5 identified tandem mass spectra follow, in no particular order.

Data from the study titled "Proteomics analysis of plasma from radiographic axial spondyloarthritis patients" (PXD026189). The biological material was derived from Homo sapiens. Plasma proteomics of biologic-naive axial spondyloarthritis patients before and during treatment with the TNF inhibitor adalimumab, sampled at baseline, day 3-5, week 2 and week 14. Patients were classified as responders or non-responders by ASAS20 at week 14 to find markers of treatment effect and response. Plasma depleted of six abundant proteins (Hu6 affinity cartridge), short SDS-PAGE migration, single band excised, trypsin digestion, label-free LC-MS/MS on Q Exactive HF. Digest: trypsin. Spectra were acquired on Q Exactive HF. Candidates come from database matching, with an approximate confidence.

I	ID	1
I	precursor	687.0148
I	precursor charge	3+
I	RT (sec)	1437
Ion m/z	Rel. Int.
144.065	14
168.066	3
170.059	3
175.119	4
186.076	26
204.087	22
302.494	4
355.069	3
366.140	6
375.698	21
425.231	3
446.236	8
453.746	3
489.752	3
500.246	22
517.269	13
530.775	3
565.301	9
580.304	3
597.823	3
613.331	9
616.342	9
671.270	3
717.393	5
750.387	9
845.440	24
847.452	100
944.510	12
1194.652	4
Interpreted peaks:
144.07 → oxonium HexNAc fragment
168.07 → oxonium HexNAc-2H2O
175.12 → y1
186.08 → oxonium HexNAc-H2O
204.09 → oxonium HexNAc
366.14 → oxonium HexHexNAc
375.70 → b6^2
425.23 → b7^2
446.24 → y4
453.75 → b8^2
500.25 → b4
517.27 → y5
530.78 → b10-H2O^2
565.30 → Y0^3
613.33 → b5
616.34 → y6
717.39 → y7
750.39 → b6
845.44 → y9
847.45 → Y0^2
944.51 → y10
1194.65 → y12
Hits:
1) RVEDLHVGATVAPSSR + O-linked sugar of composition HexNAc1Hex1 (+365.132 Da) (site open) [0.90]
Measured neutral mass: 2058.023 Da

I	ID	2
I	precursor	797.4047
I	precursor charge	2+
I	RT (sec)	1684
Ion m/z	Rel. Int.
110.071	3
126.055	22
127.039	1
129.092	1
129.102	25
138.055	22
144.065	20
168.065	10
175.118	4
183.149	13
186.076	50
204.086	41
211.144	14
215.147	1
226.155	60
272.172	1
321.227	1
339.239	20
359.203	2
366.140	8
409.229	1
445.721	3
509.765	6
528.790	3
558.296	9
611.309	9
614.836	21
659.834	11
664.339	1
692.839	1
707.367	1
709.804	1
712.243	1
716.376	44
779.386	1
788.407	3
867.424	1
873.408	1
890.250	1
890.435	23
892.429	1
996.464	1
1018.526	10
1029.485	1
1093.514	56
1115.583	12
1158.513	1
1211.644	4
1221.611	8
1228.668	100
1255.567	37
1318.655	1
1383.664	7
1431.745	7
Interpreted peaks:
138.06 → oxonium HexNAc fragment
144.07 → oxonium HexNAc fragment
168.07 → oxonium HexNAc-2H2O
175.12 → y1
183.15 → a2
186.08 → oxonium HexNAc-H2O
204.09 → oxonium HexNAc
211.14 → b2
226.16 → internal PK
272.17 → y2
321.23 → b3-H2O
339.24 → b3
359.20 → y3
366.14 → oxonium HexHexNAc
445.72 → y8^2
509.77 → y9^2
558.30 → y10^2
614.84 → Y0^2
664.34 → y6
716.38 → Y1^2
873.41 → y8-NH3
890.44 → y8
1018.53 → y9
1115.58 → y10
1228.67 → Y0
1431.75 → Y1
Hits:
1) IPKPEASFSPR plus O-linked sugar of composition HexNAc1Hex1 (+365.132 Da), site not determined [0.90]
Measured neutral mass: 1592.795 Da

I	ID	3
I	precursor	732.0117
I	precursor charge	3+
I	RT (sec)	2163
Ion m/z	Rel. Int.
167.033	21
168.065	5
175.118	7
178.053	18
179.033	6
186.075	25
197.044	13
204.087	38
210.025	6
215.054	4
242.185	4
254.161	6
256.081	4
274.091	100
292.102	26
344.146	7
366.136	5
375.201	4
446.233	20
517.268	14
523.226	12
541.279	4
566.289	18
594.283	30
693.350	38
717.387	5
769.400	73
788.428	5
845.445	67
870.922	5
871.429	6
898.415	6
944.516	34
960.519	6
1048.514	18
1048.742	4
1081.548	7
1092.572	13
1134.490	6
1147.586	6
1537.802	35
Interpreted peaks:
168.07 → oxonium HexNAc-2H2O
175.12 → y1
186.08 → oxonium HexNAc-H2O
204.09 → oxonium HexNAc
274.09 → oxonium NeuAc-H2O
292.10 → oxonium NeuAc
344.15 → b3
366.14 → oxonium HexHexNAc
446.23 → y4
517.27 → y5
566.29 → a5
594.28 → b5
693.35 → b6
717.39 → y7
769.40 → Y0^2
788.43 → y8
845.45 → y9
944.52 → y10
1092.57 → b11
1537.80 → Y0
Hits:
1) VEDLHVGATVAPSSR plus O-linked sugar of composition HexNAc1Hex1NeuAc1 (+656.228 Da), site not determined [0.90]
Measured neutral mass: 2193.013 Da

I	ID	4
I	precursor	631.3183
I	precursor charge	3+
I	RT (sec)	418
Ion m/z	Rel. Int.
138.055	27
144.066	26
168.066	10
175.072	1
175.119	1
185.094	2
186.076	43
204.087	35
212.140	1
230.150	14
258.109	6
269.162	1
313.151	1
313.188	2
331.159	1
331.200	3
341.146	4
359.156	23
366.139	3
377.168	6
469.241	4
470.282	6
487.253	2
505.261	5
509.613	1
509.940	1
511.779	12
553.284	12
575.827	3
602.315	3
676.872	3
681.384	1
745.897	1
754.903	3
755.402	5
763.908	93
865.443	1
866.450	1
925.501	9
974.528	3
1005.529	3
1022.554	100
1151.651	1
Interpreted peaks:
138.06 → oxonium HexNAc fragment
144.07 → oxonium HexNAc fragment
168.07 → oxonium HexNAc-2H2O
175.07 → b2
175.12 → y1
186.08 → oxonium HexNAc-H2O
204.09 → oxonium HexNAc
212.14 → internal TK-H2O
230.15 → internal TK
258.11 → b3-H2O
313.19 → internal TTK-H2O
331.20 → internal TTK
359.16 → b4-H2O
366.14 → oxonium HexHexNAc
377.17 → b4
487.25 → b5-H2O
505.26 → b5
509.61 → Y0^3
511.78 → y9^2
553.28 → y5
575.83 → y10^2
602.32 → b6
676.87 → y12^2
681.38 → y6
763.91 → Y0^2
865.44 → Y1^2
925.50 → y8
974.53 → b9
1005.53 → y9-NH3
1022.55 → y9
Hits:
1) SSTTKPPFKPHGSR with O-linked sugar of composition HexNAc1Hex1 (+365.132 Da) (unlocalised) [0.90]
Measured neutral mass: 1890.933 Da

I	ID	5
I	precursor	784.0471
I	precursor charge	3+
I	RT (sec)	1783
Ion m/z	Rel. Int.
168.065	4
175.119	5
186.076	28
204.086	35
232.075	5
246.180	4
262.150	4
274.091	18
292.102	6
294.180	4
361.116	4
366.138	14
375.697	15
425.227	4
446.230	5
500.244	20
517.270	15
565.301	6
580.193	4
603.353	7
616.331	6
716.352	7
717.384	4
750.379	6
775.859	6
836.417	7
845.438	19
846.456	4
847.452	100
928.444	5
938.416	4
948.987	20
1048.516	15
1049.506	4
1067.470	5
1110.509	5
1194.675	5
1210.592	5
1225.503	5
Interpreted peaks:
168.07 → oxonium HexNAc-2H2O
175.12 → y1
186.08 → oxonium HexNAc-H2O
204.09 → oxonium HexNAc
262.15 → y2
274.09 → oxonium NeuAc-H2O
292.10 → oxonium NeuAc
366.14 → oxonium HexHexNAc
375.70 → b6^2
425.23 → b7^2
446.23 → y4
500.24 → b4
517.27 → y5
565.30 → Y0^3
616.33 → y6
717.38 → y7
750.38 → b6
845.44 → y9
847.45 → Y0^2
948.99 → Y1^2
1194.68 → y12
Hits:
1) RVEDLHVGATVAPSSR + O-linked sugar of composition HexNAc1Hex1NeuAc1 (+656.228 Da) (site open) [0.90]
Measured neutral mass: 2349.119 Da